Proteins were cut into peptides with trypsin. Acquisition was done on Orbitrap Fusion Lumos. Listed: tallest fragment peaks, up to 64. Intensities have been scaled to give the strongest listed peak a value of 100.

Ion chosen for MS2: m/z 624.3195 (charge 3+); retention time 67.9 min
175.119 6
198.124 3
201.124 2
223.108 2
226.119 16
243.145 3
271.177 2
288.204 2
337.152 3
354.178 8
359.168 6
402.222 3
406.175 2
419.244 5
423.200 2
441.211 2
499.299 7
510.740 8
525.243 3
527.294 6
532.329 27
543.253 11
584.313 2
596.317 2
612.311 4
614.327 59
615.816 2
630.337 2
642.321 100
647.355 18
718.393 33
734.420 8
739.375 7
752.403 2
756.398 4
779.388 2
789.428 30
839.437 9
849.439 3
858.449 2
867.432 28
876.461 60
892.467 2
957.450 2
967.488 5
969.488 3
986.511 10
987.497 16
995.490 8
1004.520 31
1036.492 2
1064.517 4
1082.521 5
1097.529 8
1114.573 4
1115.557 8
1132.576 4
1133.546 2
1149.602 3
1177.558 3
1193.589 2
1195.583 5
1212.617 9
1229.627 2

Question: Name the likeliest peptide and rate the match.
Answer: DSRPSVPQQSAADIMLR - secure

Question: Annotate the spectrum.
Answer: 175.12 is y1 | 198.12 is int PQ-CO | 226.12 is int PQ | 271.18 is y2-NH3 | 288.20 is y2 | 354.18 is int PQQ | 359.17 is b3 | 402.22 is y3-NH3 | 419.24 is y3 | 441.21 is int PQQS | 525.24 is b5-H2O | 532.33 is y4 | 543.25 is b5 | 614.33 is a6 | 642.32 is b6 | 647.36 is y5 | 718.39 is y6 | 739.38 is b7 | 789.43 is y7 | 839.44 is a8 | 858.45 is y8-H2O | 867.43 is b8 | 876.46 is y8 | 986.51 is y9-H2O | 987.50 is y9-NH3 | 995.49 is b9 | 1004.52 is y9 | 1064.52 is b10-H2O | 1082.52 is b10 | 1114.57 is y10-H2O | 1115.56 is y10-NH3 | 1132.58 is y10 | 1229.63 is y11

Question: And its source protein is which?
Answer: Dynein intermediate chain 3, ciliary (g.16401, A0A1B6H019, Cuerna arida), residues 536 to 552.

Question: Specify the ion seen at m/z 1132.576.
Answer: m/z 1132.576 is assigned as y10, that is, the last 10 residues (QQSAADIMLR), charge 1+.

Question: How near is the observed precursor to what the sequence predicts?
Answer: Compared with the calculated m/z (624.3195), the error amounts to 0.0 ppm.